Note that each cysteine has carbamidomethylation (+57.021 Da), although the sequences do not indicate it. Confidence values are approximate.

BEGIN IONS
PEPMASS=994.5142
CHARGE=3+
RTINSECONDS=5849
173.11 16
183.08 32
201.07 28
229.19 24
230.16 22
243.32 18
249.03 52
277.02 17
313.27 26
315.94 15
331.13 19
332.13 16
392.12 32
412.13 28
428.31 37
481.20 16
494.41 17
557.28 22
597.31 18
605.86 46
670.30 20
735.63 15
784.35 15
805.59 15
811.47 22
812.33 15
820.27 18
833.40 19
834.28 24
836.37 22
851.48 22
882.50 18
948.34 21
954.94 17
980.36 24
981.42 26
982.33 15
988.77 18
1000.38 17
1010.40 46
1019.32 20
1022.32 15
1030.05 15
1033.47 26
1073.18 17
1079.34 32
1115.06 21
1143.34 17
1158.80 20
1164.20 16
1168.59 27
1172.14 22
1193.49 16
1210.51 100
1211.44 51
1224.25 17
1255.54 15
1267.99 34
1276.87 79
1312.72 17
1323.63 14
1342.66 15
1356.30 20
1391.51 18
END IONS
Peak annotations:
- a2, 173.11
- b2-H2O, 183.08
- b2, 201.07
- y3-NH3, 331.13
- b5-H2O, 412.13
- y9²⁺, 557.28
- y10²⁺, 605.86
- y6, 784.35
- precursor-H2O³⁺, 988.77
- y8, 1000.38
- y17²⁺, 1030.05
- y18²⁺, 1079.34
- y19²⁺, 1115.06
- b22²⁺, 1168.59
- y10, 1210.51
- y10 isotope, 1211.44
- y22²⁺, 1276.87
- y11, 1323.63
- y25²⁺, 1391.51
Possible peptides: {"VTAGTPILAVENVDDYIPISEHWINSK": "probable"}
Formula: C135H209N33O43
Theoretical neutral mass: 2980.5182 Da
Error: +0.9 ppm
Explained intensity: 39%
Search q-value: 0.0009
Protein match: LexA repressor (lexA, D6GR90)
Protein's organism: Filifactor alocis
Observed mass: 2980.521 Da
Order not fixed by the main ion series: V1-T2, A3-T5, P6-L8, E11-Y16, S20-E21, W23-K27

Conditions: The biological material was derived from Filifactor alocis. The peptides result from digestion with trypsin. Acquisition details: instrument Orbitrap Fusion, fragmentation HCD. Fragment tolerance: 0.5 m/z.